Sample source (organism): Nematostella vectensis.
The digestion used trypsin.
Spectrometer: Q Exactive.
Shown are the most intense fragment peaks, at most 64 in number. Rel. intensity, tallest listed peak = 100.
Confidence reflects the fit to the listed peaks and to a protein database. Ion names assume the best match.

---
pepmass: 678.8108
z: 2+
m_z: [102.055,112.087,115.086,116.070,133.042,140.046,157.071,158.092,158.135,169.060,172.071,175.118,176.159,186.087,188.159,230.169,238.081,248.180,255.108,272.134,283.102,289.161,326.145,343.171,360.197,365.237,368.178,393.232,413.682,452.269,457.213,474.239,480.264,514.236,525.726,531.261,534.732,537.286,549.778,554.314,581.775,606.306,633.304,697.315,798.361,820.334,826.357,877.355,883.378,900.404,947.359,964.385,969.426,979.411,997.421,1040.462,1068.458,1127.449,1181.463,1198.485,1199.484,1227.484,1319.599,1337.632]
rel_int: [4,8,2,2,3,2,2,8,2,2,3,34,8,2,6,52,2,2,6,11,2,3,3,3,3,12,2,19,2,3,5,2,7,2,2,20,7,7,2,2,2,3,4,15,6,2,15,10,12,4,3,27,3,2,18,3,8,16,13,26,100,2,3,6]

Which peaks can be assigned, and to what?
175.12 -> y_1, 289.16 -> y_2, 360.20 -> y_3, 474.24 -> y_4, 531.26 -> y_5, 820.33 -> y_7, 877.36 -> y_8, 964.39 -> y_9, 393.23 -> b_1, 480.26 -> b_2, 537.29 -> b_3, 697.32 -> b_4, 826.36 -> b_5, 883.38 -> b_6, 997.42 -> b_7, 1068.46 -> b_8, 158.09 -> y_1-NH3, 272.13 -> y_2-NH3, 343.17 -> y_3-NH3, 457.21 -> y_4-NH3, 514.24 -> y_5-NH3, 947.36 -> y_9-NH3, 979.41 -> b_7-H2O, 365.24 -> a_1, 452.27 -> a_2, 798.36 -> a_5, 969.43 -> a_7, 1040.46 -> a_8, 172.07 -> GN internal, 186.09 -> NA internal, 102.06 -> imm(E), 112.09 -> imm(R-NH3), 133.04 -> imm(C(cam)), 230.17 -> intact tag

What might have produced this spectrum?
(tmt)-YSGC(cam)EGNANR - 99%

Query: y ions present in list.
y1, y2, y3, y4, y5, y7, y8 and y9.